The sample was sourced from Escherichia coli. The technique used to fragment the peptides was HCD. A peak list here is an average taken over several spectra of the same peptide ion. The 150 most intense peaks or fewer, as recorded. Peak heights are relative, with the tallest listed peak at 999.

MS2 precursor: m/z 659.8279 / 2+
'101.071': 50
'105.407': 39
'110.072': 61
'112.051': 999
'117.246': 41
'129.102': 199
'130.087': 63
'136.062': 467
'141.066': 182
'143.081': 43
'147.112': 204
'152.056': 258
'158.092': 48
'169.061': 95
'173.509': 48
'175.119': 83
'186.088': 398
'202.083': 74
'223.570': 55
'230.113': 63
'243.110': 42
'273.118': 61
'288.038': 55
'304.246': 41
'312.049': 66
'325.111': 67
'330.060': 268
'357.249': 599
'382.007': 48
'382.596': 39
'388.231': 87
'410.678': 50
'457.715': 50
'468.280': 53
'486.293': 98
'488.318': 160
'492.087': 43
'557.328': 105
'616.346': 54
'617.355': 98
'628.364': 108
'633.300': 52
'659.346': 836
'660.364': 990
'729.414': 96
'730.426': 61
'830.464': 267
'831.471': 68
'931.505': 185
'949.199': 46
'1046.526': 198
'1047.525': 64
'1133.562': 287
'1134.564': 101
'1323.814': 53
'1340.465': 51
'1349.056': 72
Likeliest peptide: ANSS[+27.9949]TTTAAEPLK - 0.98
Mods: formylation on S4
Formula: C54H91N15O23
Bonds covered: 10 of 12
From protein: Phosphate acetyltransferase (pta, P0A9M8)
Residues: 59-71
Order not fixed by the main ion series: A1-N2, P11-L12
Identified fragments:
y1-18: 129.102
y1-17: 130.087
int(AA): 143.081
y1: 147.112
a2: 158.092
b2-17: 169.061
b2: 186.088
int(NS): 202.083
b3: 273.118
y3: 357.249
y4-18: 468.280
y4: 486.293
y5: 557.328
y6: 628.364
y7: 729.414
y7 isotope: 730.426
y8: 830.464
y8 isotope: 831.471
y9: 931.505
y10: 1046.526
y10 isotope: 1047.525
y11: 1133.562
y11 isotope: 1134.564